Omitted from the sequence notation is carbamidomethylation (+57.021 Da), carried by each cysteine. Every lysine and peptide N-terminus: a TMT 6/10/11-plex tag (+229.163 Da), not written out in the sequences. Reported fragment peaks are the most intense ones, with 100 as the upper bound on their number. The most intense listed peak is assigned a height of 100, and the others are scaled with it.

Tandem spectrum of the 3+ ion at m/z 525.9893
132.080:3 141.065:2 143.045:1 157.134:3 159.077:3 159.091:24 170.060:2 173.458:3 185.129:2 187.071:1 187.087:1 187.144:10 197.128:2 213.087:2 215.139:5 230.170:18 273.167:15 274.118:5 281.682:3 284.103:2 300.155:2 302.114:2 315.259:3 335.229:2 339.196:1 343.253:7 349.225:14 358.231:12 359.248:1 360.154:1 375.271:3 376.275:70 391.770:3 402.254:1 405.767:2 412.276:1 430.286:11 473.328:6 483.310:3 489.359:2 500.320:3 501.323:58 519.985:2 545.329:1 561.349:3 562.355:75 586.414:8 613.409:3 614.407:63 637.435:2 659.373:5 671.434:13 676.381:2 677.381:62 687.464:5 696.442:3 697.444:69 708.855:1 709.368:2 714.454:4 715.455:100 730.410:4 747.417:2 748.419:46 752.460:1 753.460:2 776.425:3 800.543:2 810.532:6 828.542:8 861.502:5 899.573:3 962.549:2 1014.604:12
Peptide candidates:
1. LSAITIADWK - 0.99
Mods: only the fixed ones
Share of listed intensity explained: 88%
Bond coverage: 9 of 9
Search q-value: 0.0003
Measured neutral mass: 1574.946 Da
Marked peaks:
mz,ion
141.065,int SA-H2O
157.134,int AI-CO
159.077,int SA
159.091,imm. W
185.129,int AI
187.071,int AD
187.144,int IT-CO
197.128,int IT-H2O
215.139,int IT
230.170,whole tag
273.167,y2-NH3++
274.118,int DW-CO
281.682,y2++
300.155,int IAD
302.114,int DW
315.259,a1
339.196,y3++
343.253,b1
359.248,y1-NH3
376.275,y1
412.276,b2-H2O
430.286,b2
473.328,a3
483.310,b3-H2O
501.323,b3
519.985,precursor-H2O+++
545.329,y2-NH3
562.355,y2
586.414,a4
614.407,b4
659.373,y3-H2O
677.381,y3
687.464,a5
697.444,b5-H2O
715.455,b5
730.410,y4-H2O
748.419,y4
800.543,a6
810.532,b6-H2O
828.542,b6
861.502,y5
899.573,b7
962.549,y6
1014.604,b8

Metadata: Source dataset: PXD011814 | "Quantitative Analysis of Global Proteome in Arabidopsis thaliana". The sample was prepared from Arabidopsis thaliana. Quantitative proteomics of Arabidopsis thaliana seedlings comparing the gr1 mutant with wild type. Samples were TMT 6-plex labelled, pooled and fractionated by high pH reverse-phase HPLC, so each run is one fraction of the mixed sample. Recorded for this sample: material: seedling. The protein sample was treated with trypsin for digestion. MS/MS on Q Exactive, fragmentation by HCD.